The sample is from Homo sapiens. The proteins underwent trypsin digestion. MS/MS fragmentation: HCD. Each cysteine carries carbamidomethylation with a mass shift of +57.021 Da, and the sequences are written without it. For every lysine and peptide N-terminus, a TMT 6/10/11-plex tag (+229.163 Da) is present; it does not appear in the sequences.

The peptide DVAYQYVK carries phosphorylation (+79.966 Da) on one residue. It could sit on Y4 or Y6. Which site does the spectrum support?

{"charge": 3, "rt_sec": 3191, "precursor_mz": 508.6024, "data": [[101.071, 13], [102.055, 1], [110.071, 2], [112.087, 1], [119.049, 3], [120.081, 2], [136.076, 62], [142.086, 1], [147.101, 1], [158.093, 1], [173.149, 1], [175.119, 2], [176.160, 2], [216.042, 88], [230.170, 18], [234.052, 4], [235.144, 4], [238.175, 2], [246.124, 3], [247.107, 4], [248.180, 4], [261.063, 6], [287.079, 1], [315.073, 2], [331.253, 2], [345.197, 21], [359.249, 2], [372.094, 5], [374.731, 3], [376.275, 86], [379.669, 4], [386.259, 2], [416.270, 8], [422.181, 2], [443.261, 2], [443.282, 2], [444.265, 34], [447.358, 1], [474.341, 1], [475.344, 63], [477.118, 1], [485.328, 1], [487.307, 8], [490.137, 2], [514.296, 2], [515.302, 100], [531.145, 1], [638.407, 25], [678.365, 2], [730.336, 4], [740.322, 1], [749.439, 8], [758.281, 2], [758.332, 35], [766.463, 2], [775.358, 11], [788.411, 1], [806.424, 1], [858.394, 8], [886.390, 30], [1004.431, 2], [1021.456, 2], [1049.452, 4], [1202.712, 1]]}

The site turns out to be Y4: DVAY(ph)QYVK. There is a fit between y_3 at 638.407, b_4 at 758.332 and b_5 at 886.390 and Y4, and none between y_3 at 638.407, b_4 at 758.332 and b_5 at 886.390 and Y6.

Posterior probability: 99%
Peak labels: 101.071 [imm(Q)] | 136.076 [imm(Y)] | 216.042 [imm(Y(ph))] | 230.170 [whole tag] | 238.175 [y_2²⁺] | 287.079 [internal AY(ph)-CO] | 315.073 [internal AY(ph)] | 345.197 [b_1] | 359.249 [y_1-NH3] | 372.094 [internal Y(ph)Q] | 376.275 [y_1] | 416.270 [a_2] | 444.265 [b_2] | 475.344 [y_2] | 487.307 [a_3] | 515.302 [b_3] | 638.407 [y_3] | 730.336 [a_4] | 740.322 [b_4-H2O] | 749.439 [y_4-NH3] | 758.332 [b_4] | 766.463 [y_4] | 858.394 [a_5] | 886.390 [b_5] | 1021.456 [a_6] | 1049.452 [b_6]